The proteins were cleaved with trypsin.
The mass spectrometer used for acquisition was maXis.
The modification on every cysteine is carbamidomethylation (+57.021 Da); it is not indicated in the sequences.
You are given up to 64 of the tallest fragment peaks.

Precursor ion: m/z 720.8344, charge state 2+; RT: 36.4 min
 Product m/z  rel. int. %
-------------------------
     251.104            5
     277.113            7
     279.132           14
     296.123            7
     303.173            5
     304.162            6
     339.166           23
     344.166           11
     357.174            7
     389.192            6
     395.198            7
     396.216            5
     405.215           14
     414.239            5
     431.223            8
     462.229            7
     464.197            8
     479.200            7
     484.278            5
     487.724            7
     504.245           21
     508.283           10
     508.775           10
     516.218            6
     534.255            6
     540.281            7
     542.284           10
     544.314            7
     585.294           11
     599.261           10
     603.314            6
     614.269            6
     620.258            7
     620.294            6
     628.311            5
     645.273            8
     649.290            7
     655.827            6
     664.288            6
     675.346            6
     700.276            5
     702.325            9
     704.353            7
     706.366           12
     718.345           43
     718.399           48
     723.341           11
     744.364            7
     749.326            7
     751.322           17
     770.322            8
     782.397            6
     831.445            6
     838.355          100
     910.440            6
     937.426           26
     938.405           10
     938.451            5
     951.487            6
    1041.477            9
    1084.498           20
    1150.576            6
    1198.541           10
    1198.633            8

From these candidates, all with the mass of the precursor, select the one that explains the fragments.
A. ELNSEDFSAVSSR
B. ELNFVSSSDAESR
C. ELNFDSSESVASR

B; ELNFVSSSDAESR. Matched b and y ion counts: 3 for A, 10 for B and 5 for C.

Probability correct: 99%
Identified fragments:
| m/z | ion |
|---|---|
| 339.166 | b3-H2O |
| 357.174 | b3 |
| 462.229 | y4 |
| 504.245 | b4 |
| 585.294 | b5-H2O |
| 603.314 | b5 |
| 664.288 | y6 |
| 751.322 | y7 |
| 838.355 | y8 |
| 937.426 | y9 |
| 1084.498 | y10 |
| 1198.541 | y11 |